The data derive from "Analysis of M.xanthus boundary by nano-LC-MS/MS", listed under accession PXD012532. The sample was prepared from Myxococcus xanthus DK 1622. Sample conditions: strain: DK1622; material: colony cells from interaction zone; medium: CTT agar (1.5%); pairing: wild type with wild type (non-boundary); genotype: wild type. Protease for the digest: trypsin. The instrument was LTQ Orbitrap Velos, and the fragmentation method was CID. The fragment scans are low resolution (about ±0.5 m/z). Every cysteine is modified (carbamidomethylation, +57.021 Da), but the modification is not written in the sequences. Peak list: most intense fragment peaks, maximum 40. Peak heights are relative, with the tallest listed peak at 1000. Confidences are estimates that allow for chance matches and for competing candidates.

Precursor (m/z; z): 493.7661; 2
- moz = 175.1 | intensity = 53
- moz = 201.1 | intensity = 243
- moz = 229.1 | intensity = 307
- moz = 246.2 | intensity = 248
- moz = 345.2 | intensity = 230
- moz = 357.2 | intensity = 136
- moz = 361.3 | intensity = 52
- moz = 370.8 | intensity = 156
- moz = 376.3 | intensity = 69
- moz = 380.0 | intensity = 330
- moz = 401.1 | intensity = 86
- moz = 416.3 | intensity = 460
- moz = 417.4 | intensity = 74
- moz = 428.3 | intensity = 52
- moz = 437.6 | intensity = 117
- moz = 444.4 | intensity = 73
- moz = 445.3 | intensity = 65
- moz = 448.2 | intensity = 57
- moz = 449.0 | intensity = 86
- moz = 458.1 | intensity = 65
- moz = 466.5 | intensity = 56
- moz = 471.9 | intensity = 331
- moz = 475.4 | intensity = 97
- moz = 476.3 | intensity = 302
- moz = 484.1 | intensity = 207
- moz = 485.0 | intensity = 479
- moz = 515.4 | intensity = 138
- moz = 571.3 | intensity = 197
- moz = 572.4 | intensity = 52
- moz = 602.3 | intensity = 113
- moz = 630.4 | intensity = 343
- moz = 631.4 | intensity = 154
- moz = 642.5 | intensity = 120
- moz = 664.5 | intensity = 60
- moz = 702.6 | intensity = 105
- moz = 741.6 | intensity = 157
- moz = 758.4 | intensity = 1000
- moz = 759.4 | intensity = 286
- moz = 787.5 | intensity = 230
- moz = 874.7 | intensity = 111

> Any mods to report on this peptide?
None to report.

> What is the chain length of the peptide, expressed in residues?
Peptide length = 9 residues.

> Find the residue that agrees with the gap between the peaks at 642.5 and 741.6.
Here the gap is 99.1, a match for valine (V) with its residue mass of 99.1.

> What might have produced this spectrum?
VEQDVAVAR (99%)

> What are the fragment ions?
175.1	y1+
201.1	a2+
229.1	b2+
246.2	y2+
345.2	y3+
357.2	b3+
370.8	y7-H2O++
380.0	y7++
416.3	y4+
417.4	y4+ iso1
485.0	prec-H2O++
515.4	y5+
571.3	b5+
572.4	b5+ iso1
630.4	y6+
631.4	y6+ iso1
642.5	b6+
741.6	b7+
758.4	y7+
759.4	y7+ iso1

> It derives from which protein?
Efflux transporter, HAE1 family, outer membrane efflux protein (MXAN_5030, Q1D2D8), residues 223 to 231.